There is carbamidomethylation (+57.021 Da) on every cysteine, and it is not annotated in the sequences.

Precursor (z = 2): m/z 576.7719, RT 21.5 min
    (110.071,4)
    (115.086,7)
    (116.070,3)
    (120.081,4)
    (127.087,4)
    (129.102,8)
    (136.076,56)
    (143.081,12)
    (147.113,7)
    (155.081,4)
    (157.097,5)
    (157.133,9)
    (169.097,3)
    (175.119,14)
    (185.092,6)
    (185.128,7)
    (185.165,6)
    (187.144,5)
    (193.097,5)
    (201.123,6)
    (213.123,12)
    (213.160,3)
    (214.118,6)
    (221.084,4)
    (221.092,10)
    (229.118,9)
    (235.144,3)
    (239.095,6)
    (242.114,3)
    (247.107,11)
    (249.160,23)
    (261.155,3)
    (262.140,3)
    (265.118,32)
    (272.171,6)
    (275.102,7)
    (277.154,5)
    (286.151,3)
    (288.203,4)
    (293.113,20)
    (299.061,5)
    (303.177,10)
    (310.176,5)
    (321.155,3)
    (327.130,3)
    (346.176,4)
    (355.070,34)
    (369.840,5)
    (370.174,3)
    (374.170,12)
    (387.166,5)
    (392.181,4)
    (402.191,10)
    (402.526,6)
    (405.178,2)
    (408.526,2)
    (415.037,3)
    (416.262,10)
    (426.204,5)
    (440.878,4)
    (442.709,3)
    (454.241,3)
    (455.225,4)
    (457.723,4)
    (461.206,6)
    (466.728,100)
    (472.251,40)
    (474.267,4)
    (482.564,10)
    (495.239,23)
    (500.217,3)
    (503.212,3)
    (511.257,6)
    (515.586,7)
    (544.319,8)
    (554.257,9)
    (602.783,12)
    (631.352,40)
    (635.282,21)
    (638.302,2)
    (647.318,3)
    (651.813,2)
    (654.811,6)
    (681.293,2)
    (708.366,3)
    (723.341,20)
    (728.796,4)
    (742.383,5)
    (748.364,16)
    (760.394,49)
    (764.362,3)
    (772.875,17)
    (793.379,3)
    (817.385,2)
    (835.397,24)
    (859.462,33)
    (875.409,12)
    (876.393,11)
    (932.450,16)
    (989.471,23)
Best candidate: YGPSLM(diox)PGGNK, fairly high, 90%
Calculated monoisotopic mass: 1151.5281 Da
Mass error: +1.0 ppm
Share of listed intensity explained: 36%
Bond coverage: 8 of 10
From protein: 6-phosphogluconate dehydrogenase, decarboxylating (PGD, P52209)
Position in protein: 137-147
Species: Homo sapiens
Order not fixed by the main ion series: P7-G9
Fragment assignments: {"y1-H2O": 129.102, "Y immonium": 136.076, "y1": 147.113, "a2": 193.097, "b2": 221.092, "internal-GPS": 242.114, "y2": 261.155, "b4-H2O": 387.166, "b4": 405.178, "y5-NH3": 455.225, "y9-H2O^2": 457.723, "internal-PSLM(diox)": 461.206, "y9^2": 466.728, "y5": 472.251, "y10^2": 495.239, "y6": 635.282, "b6": 681.293, "y7": 748.364, "y8-H2O": 817.385, "y8": 835.397, "y9": 932.450, "y10": 989.471}

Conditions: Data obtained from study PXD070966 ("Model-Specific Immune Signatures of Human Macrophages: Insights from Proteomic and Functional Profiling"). The biological material was derived from Homo sapiens. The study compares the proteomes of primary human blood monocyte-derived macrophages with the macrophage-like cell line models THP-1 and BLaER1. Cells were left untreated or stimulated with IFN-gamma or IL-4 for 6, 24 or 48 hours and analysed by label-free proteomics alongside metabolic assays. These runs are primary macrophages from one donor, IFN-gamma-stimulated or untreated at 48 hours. Recorded for this sample: material: PBMC-derived macrophages; treatment: IFN-gamma; dose: 10 ng/mL; time: 48 h; medium: RPMI-1640 with 5% human serum and M-CSF. Enzyme: trypsin. The mass spectrometer used was Orbitrap Exploris 480, with HCD as the fragmentation method.